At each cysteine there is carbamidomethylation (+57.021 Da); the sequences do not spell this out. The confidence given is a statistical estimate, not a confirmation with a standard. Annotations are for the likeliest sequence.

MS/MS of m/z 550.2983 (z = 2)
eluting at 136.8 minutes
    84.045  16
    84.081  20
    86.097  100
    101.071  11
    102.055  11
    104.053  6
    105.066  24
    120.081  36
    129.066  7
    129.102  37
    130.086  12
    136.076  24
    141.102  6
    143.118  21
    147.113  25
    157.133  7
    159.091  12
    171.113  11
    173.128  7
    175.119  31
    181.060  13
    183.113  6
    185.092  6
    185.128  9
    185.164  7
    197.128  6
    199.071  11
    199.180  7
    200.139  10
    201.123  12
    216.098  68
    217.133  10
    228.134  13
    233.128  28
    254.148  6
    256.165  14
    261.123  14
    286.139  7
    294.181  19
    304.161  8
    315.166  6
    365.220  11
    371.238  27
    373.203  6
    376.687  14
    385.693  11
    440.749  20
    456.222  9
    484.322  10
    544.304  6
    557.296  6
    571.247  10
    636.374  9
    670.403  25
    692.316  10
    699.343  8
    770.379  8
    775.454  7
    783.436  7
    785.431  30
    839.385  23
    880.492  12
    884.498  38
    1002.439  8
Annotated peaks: y1 +R 175.119; y3 +PV 371.238; y4 +I 484.322; y5 +W 670.403; y6 +D 785.431; y7 +V 884.498; b2 +SQ 216.098; b3 +V 315.166; b2-NH3 199.071; imm. Q-NH3 84.045; imm. L/I 86.097; imm. Q 101.071; imm. W 159.091
ID: SQVDWIPVR, firm, 99%
Theoretical neutral mass: 1098.5822 Da
Precursor mass error: -0.1 ppm
Explained intensity: 38%
Stretches of unproven order: S1-Q2, P7-V8

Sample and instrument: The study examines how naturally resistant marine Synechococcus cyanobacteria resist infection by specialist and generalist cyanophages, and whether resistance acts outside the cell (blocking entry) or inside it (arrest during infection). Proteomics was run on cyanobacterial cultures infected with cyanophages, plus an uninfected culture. The sample: organism: Synechococcus; treatment: cyanophage infection. Enzymatic digestion was performed using trypsin. Fragmentation by HCD; spectra measured on Q Exactive.